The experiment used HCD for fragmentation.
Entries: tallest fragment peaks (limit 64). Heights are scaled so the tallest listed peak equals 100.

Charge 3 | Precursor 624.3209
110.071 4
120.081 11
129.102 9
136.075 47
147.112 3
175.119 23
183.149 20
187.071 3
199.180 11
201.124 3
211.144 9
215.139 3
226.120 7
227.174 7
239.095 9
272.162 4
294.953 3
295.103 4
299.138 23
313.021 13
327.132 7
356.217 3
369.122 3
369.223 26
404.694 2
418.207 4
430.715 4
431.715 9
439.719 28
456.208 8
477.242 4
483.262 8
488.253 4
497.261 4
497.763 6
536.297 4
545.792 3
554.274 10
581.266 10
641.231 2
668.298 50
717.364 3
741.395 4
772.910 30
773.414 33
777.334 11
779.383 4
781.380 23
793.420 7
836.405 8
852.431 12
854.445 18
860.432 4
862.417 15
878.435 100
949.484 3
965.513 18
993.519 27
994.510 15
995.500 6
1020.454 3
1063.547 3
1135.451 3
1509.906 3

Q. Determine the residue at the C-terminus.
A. R = arginine.

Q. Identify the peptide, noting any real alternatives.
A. YYARPQTLPLSYQDR (prob. 99%)

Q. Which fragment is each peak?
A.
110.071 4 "?"
120.081 11 "?"
129.102 9 "?"
136.075 47 "Y immonium"
147.112 3 "?"
175.119 23 "y1"
183.149 20 "int(LP-CO)"
187.071 3 "?"
199.180 11 "?"
201.124 3 "int(LS)"
211.144 9 "int(LP)"
215.139 3 "int(TL)"
226.120 7 "int(PQ)"
227.174 7 "?"
239.095 9 "?"
272.162 4 "?"
294.953 3 "?"
295.103 4 "?"
299.138 23 "a2"
313.021 13 "?"
327.132 7 "b2"
356.217 3 "?"
369.122 3 "?"
369.223 26 "?"
404.694 2 "?"
418.207 4 "y3"
430.715 4 "y7-H2O²⁺"
431.715 9 "b7-H2O²⁺"
439.719 28 "y7²⁺"
456.208 8 "?"
477.242 4 "?"
483.262 8 "?"
488.253 4 "b8-H2O²⁺"
497.261 4 "b8²⁺"
497.763 6 "?"
536.297 4 "?"
545.792 3 "b9²⁺"
554.274 10 "b4"
581.266 10 "y4"
641.231 2 "?"
668.298 50 "y5"
717.364 3 "?"
741.395 4 "?"
772.910 30 "y13²⁺"
773.414 33 "y13²⁺ M+1"
777.334 11 "?"
779.383 4 "b6"
781.380 23 "y6"
793.420 7 "?"
836.405 8 "?"
852.431 12 "?"
854.445 18 "y14²⁺"
860.432 4 "y7-H2O"
862.417 15 "b7-H2O"
878.435 100 "y7"
949.484 3 "?"
965.513 18 "a8"
993.519 27 "b8"
994.510 15 "?"
995.500 6 "?"
1020.454 3 "?"
1063.547 3 "?"
1135.451 3 "?"
1509.906 3 "?"

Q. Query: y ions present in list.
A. y1, y3, y4, y5, y6, y7, y13 and y14.

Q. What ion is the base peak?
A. What appears at m/z 878.435 is y7, namely the last 7 residues (PLSYQDR), charge 1+.

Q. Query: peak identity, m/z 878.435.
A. m/z 878.435 is assigned as y7, that is, the last 7 residues (PLSYQDR), charge 1+.